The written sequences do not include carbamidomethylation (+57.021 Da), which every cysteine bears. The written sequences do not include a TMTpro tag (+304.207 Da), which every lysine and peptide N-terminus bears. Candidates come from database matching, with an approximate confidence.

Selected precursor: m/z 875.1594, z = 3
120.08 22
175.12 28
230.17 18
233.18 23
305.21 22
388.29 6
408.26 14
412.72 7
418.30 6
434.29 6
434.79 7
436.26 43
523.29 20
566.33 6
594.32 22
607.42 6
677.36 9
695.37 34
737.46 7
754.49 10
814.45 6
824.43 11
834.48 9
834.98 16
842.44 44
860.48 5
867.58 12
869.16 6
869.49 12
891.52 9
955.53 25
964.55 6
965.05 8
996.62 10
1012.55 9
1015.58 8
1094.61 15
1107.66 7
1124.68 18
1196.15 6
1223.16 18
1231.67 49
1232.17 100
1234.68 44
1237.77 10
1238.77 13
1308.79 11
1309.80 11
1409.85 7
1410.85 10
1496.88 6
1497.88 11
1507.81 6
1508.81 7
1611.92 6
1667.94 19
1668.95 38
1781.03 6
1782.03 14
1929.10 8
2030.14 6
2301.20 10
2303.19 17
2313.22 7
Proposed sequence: MSATFIGNSTAIQELFKR at M+1, 85%; else MSATFIGN[Deamidated]STAIQELFKR, 5%
A deamidated peptide is hard to tell from a heavier isotope of the unmodified one.
PTMs: only the fixed ones
Molecular formula: C105[13C]14H194N26[15N]4O33S
Calculated monoisotopic mass: 2621.4496 Da
Cleavages seen: 17 of 17
Stretches of unproven order: none
Peak labels (first sequence): imm. F at 120.08, y1 at 175.12, whole tag at 305.21, a1 at 408.26, y4++ at 434.29, y4++ isotope at 434.79, b1 at 436.26, b2 at 523.29, a3 at 566.33, b3 at 594.32, y2 at 607.42, b4-H2O at 677.36, b4 at 695.37, y3-NH3 at 737.46, y3 at 754.49, a5 at 814.45, b5-H2O at 824.43, y12++ at 834.48, y12++ isotope at 834.98, b5 at 842.44, y4 at 867.58, p-NH3+++ at 869.16, p-NH3+++ isotope at 869.49, b6 at 955.53, y14++ at 964.55, y14++ isotope at 965.05, y5 at 996.62, b7 at 1012.55, y6-NH3 at 1107.66, y6 at 1124.68, y7 at 1237.77, y7 isotope at 1238.77, y8 at 1308.79, y8 isotope at 1309.80, y9 at 1409.85, y9 isotope at 1410.85, y10 at 1496.88, y10 isotope at 1497.88, y12 at 1667.94, y12 isotope at 1668.95, y13 at 1781.03, y13 isotope at 1782.03

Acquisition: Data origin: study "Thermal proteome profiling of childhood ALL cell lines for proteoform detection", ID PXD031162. Sample species: Homo sapiens. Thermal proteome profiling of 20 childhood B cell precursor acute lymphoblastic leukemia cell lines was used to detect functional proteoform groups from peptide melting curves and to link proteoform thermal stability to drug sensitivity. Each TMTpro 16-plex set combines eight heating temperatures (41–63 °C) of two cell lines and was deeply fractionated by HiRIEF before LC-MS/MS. The sample: material: cells; health: childhood B cell precursor acute lymphoblastic leukemia; extract: soluble protein after heat treatment; fraction: 56. Protease: trypsin. Note that the data were acquired on Q Exactive HF with HCD fragmentation.